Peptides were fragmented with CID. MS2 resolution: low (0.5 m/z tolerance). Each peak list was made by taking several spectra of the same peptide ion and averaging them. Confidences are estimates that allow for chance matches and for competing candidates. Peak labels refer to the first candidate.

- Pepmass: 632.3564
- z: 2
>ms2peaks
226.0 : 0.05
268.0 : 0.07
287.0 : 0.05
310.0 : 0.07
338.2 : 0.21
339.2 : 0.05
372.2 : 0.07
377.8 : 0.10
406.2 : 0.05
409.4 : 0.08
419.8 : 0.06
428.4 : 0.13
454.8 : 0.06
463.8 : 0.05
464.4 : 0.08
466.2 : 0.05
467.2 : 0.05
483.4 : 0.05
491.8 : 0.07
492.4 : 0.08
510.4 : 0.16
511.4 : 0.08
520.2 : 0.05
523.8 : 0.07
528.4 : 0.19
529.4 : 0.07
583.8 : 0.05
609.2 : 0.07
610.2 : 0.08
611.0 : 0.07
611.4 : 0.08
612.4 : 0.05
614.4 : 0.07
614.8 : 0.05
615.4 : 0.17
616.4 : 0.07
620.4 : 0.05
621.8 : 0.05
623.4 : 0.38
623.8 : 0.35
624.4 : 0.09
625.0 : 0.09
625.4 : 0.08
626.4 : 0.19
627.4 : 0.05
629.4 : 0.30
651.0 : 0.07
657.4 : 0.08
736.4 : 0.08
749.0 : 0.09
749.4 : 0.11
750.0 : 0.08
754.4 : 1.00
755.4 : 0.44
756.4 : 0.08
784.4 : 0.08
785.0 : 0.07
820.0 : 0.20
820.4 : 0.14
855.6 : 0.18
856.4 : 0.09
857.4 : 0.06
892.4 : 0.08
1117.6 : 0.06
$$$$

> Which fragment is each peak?
372.2 y3 +PQK, 528.4 y4 +R, 657.4 y5 +E, 754.4 y6 +P, 377.8 y6++, 855.6 y7 +T, 428.4 y7++, 463.8 y8++ +A, 338.2 b3 +Q[Gln->pyro-Glu]LL, 409.4 b4 +A, 892.4 b8, 1117.6 b10 +PQ, 492.4 b5-H2O, 510.4 b5 or y4-H2O, 623.4 prec-H2O++, 529.4 y4 M+1, 755.4 y6 M+1, 856.4 y7 M+1

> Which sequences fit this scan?
Q[Gln->pyro-Glu]LLATPERPQK
Estimated probability: 99%

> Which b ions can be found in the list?
b3, b4, b8 and b10.

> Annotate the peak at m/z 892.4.
m/z 892.4 corresponds to b8, i.e. the first 8 residues (QLLATPER), charge 1+.

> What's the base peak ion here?
The peak at m/z 754.4 is the ion y6, which here means the last 6 residues (PERPQK), charge 1+.